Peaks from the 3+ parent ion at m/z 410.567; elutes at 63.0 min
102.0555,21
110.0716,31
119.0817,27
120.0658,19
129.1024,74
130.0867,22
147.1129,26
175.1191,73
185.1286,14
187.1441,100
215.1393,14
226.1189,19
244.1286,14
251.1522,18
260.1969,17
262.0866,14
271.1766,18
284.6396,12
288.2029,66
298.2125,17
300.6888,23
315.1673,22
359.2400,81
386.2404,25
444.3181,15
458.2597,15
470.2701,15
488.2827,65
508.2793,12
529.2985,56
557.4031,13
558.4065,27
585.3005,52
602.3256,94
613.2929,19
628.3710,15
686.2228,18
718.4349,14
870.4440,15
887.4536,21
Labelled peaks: 102.0555 [Imm-E]; 175.1191 [y1]; 185.1286 [internal AL]; 187.1441 [a2]; 215.1393 [b2]; 244.1286 [internal KD]; 271.1766 [y2-NH3]; 288.2029 [y2]; 315.1673 [internal KDA]; 359.2400 [y3]; 458.2597 [b4]; 470.2701 [y4-H2O]; 488.2827 [y4]; 508.2793 [y9^2]; 529.2985 [b5]; 585.3005 [y5-NH3]; 602.3256 [y5]; 628.3710 [b6]; 887.4536 [y8]
Best hit: TLKDAVNEALR
How sure: 99%
Modified residues: none
Calculated monoisotopic mass: 1228.6776 Da
Backbone bonds with an ion: 9 of 10
Order taken from the database: T1-L2

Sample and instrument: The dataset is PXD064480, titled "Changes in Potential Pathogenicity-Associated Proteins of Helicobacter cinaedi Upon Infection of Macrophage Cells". Sample: Helicobacter cinaedi CCUG 18818 = ATCC BAA-847. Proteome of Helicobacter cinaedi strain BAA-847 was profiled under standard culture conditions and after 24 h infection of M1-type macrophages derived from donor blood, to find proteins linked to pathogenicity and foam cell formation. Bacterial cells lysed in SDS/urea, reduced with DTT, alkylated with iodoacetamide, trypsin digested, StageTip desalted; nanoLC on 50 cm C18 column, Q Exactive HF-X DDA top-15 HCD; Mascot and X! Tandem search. Sample details: strain: ATCC BAA-847. The digesting enzyme was trypsin.